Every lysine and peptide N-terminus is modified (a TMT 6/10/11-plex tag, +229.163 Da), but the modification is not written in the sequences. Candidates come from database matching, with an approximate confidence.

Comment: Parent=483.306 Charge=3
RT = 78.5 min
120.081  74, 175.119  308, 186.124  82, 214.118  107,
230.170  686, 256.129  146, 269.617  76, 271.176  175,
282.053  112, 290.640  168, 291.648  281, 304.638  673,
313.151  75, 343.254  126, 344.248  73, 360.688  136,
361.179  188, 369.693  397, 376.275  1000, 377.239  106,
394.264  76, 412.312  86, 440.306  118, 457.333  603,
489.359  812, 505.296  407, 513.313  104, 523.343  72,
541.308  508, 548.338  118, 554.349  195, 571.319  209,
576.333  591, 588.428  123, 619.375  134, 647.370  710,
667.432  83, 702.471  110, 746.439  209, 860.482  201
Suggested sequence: FQAAVNVIK (high, 99%)
Monoisotopic mass: 1446.8964 Da
Intensity explained: 52%
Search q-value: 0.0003
Source protein: LD25952p (Acbp7, Q9VQI6)
Organism: Drosophila melanogaster
Residues whose order the peaks leave open: none
Annotation:
m/z 120.081: imm F
m/z 186.124: internal VN-CO
m/z 214.118: internal VN
m/z 230.170: cleaved tag
m/z 376.275: y1
m/z 377.239: b1
m/z 489.359: y2
m/z 505.296: b2
m/z 548.338: a3
m/z 576.333: b3
m/z 588.428: y3
m/z 619.375: a4
m/z 647.370: b4
m/z 702.471: y4
m/z 746.439: b5
m/z 860.482: b6

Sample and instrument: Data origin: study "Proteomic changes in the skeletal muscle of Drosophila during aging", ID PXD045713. organism=Drosophila melanogaster. The study asks how the skeletal muscle proteome of Drosophila changes with age, as part of work on the ubiquitin-conjugating enzyme UBE2D/eff in proteostasis. Thoraces from young (1-week) and old (8-week) male w1118 flies (5 biological replicates each) were TMT-labelled, pooled and fractionated, so every run holds all samples. Sample conditions: run type: fraction series; strain: w1118; material: thorax (skeletal muscle), male; mixed conditions: age 1 week and 8 weeks; fraction: 10. Enzyme: trypsin. Acquisition: HCD on Orbitrap Fusion.